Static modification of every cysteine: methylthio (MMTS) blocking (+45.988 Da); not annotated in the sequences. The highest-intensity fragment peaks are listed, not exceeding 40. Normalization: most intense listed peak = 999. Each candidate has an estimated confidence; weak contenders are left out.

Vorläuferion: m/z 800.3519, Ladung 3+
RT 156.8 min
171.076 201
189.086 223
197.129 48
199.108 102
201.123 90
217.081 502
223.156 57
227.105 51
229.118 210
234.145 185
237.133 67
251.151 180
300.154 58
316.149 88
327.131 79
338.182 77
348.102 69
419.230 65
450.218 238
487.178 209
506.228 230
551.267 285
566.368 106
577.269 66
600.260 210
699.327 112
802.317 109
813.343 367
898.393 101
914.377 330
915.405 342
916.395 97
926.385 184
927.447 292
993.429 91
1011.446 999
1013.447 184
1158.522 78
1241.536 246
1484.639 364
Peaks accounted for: 234.15 (y2 +SK), 450.22 (y4 +SE), 551.27 (y5 +T), 813.34 (y7 +CL), 1011.45 (y9 +PT), 506.23 (y9^2), 1158.52 (y10 +F), 1484.64 (y13 +PND), 217.08 (b2 +TD), 316.15 (b3 +V), 802.32 (b7), 915.41 (b8 +L), 1241.54 (b11 +PND), 993.43 (y9-18), 189.09 (a2), 199.11 (internal-PT), 201.12 (internal-TV), 223.16 (internal-HL-28), 237.13 (internal-VH), 251.15 (internal-HL), 327.13 (internal-PND), 338.18 (internal-TVH), 348.10 (internal-PTC), 487.18 (internal-CTVH)
Match: TDVCTVHLPNDFPTCLTSESK (0.99)
Modified residues: only the fixed ones
Precursor error: +1.1 ppm
Cleavages seen: 10 of 20
Source protein: Protein SCAF11 (SCAF11, Q99590)
Residues: 539-559
Species: Homo sapiens
Precursor neutral mass: 2398.034 Da
Order not shown by the fragments: T1-D2, C4-H7, P9-D11, P13-T14, C15-L16, S18-E19, S20-K21

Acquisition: Biological source: Homo sapiens. Experimental condition: strain: HEK293T; material: cells (anti-FLAG immunoprecipitate); time: 48 h after transfection; extract: glycine eluate, trypsin digest. Digest: trypsin. The instrument was Q Exactive, and the fragmentation method was HCD.